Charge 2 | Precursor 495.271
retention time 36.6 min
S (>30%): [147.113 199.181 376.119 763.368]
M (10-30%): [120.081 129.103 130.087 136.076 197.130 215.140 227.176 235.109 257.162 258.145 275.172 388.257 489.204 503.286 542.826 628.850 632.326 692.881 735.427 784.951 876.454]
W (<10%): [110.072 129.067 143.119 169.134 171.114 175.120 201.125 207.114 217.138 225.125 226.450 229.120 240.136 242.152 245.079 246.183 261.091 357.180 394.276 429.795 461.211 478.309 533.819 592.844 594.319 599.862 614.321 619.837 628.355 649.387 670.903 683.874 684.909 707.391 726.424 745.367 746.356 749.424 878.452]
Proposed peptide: LLMEDLQK, almost certain
Formula: C43H76N10O14S
Monoisotopic mass: 988.5263 Da
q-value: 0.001
Order not fixed by the main ion series: none
What each peak is: {"199.181": "a2", "763.368": "y6", "376.119": "internal MED", "147.113": "y1", "129.103": "y1-H2O", "632.326": "y5", "227.176": "b2", "130.087": "y1-NH3", "275.172": "y2", "876.454": "y7", "258.145": "y2-NH3", "503.286": "y4", "489.204": "internal LMED", "388.257": "y3", "257.162": "y2-H2O", "261.091": "internal ME", "242.152": "internal LQ", "357.180": "internal DLQ", "245.079": "internal ED", "229.120": "internal DL", "201.125": "internal DL-CO", "614.321": "y5-H2O"}

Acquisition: Proteolysis: trypsin. Peptides were fragmented with HCD.